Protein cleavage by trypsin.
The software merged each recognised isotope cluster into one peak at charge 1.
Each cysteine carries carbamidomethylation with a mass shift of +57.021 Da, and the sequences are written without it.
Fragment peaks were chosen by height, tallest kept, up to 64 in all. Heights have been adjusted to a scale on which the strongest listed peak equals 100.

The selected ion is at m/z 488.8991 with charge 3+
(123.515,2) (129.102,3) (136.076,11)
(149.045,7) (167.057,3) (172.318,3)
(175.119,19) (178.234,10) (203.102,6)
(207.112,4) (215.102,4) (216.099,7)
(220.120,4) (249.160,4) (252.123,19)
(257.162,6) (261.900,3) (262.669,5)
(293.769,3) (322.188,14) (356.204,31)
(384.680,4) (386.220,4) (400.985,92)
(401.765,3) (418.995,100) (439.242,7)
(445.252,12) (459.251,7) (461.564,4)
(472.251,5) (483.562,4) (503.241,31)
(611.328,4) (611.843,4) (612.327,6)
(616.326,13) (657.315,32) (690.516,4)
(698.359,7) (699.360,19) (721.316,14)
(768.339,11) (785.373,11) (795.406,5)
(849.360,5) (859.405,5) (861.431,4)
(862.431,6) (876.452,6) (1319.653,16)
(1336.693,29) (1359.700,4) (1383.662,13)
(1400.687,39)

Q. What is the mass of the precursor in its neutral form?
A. Subtract 1.00728 from the m/z and multiply the result by 3: 1463.675 Da.

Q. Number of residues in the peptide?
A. Its length is 11 residues.

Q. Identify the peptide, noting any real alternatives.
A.
- RAQM[Oxidation]LQDM[Oxidation]HFR (very high, 99%)

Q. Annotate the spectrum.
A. 175.119 = y1, 252.123 = b4^2, 322.188 = y2, 356.204 = b3, 439.242 = b4-CH4SO, 459.251 = y3, 503.241 = b4, 616.326 = b5, 657.315 = y5-CH4SO, 721.316 = y5, 785.373 = y6-CH4SO, 795.406 = b7-CH4SO, 849.360 = y6, 859.405 = b7

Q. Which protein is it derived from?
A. Fragile X mental retardation syndrome-related protein 1 (LOC113496729, A0A7E5VU29, Trichoplusia ni), residues 181 to 191.

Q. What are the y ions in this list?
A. y1, y2, y3, y5 and y6.

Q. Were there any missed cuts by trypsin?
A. Missed cleavages: 1; C-terminal to R1.

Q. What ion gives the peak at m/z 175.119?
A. The identity of the m/z 175.119 peak is y1: the last residue (R), charge 1+.